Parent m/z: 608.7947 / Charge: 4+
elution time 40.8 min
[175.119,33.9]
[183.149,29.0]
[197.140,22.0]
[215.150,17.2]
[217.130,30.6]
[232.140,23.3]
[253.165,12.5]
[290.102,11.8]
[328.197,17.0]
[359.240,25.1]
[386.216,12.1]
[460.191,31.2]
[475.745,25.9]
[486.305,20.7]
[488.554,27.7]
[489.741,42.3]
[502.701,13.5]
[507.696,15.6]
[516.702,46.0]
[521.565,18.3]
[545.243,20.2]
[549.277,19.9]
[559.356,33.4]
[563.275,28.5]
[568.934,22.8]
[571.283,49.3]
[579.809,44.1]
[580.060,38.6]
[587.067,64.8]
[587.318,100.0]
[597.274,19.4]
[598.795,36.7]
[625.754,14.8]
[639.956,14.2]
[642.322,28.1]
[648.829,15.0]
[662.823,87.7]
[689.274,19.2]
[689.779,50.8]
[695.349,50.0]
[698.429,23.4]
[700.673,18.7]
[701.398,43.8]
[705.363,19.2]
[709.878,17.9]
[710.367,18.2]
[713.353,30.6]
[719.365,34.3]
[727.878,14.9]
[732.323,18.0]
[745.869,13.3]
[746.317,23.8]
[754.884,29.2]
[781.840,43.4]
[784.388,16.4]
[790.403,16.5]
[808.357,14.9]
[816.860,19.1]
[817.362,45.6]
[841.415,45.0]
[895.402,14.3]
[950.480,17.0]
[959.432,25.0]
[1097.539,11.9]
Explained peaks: no ion series assigned
Hits: no reliable match
Observed mass: 2431.150 Da

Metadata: The biological source of the sample is Caulobacter vibrioides. The sample: strain: NA1000 derivative; material: cells; extract: anti-FLAG co-immunoprecipitation after formaldehyde crosslinking. Proteins were cut into peptides with trypsin. Acquired on Q Exactive Plus with HCD.